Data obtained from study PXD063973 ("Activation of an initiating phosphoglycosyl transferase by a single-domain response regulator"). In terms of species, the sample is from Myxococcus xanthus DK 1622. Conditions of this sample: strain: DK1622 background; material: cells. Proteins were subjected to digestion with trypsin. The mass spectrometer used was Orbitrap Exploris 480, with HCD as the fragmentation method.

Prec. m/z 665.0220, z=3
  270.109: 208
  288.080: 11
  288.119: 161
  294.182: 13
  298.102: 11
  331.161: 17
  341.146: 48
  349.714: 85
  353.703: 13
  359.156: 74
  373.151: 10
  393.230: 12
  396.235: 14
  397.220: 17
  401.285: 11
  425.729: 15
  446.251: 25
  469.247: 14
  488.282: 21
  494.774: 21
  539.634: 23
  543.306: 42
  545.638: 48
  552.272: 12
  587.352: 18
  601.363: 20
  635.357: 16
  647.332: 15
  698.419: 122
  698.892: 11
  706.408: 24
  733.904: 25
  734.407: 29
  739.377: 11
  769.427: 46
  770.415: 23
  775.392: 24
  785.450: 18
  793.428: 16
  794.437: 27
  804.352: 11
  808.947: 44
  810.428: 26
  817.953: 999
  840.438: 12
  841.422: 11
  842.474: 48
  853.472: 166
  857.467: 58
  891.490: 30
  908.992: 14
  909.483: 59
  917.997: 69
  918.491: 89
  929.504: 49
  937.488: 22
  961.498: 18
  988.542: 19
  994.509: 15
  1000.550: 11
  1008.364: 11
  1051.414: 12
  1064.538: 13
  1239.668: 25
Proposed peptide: ASEAPAARPAAASGSPAELLR 99%
Theoretical neutral mass: 1992.0389 Da
Error: +2.7 ppm
From protein: General secretion pathway protein E, N-terminal domain protein (MXAN_4667, Q1D3E0)
Precursor neutral mass: 1992.044 Da
Specificity: one end was not made by the enzyme
Residues the ladder does not order: A7-R8, P9-A11, A17-E18, L19-R21
Annotation:
817.953: y17 2+
270.109: b3-H2O
853.472: y18 2+
288.119: b3
698.419: y6
918.491: y19 2+ isotope
349.714: y6 2+
359.156: b4
917.997: y19 2+
909.483: y19-NH3 2+
929.504: y9
842.474: y8
341.146: b4-H2O
769.427: y16 2+
808.947: y17-H2O 2+
734.407: y15 2+ isotope
733.904: y15 2+
1239.668: y13
601.363: y5
961.498: y20 2+
785.450: y7
331.161: a4
396.235: internal PAAR
908.992: y19-H2O 2+
1064.538: b12
393.230: y7 2+
401.285: y3
1000.550: y10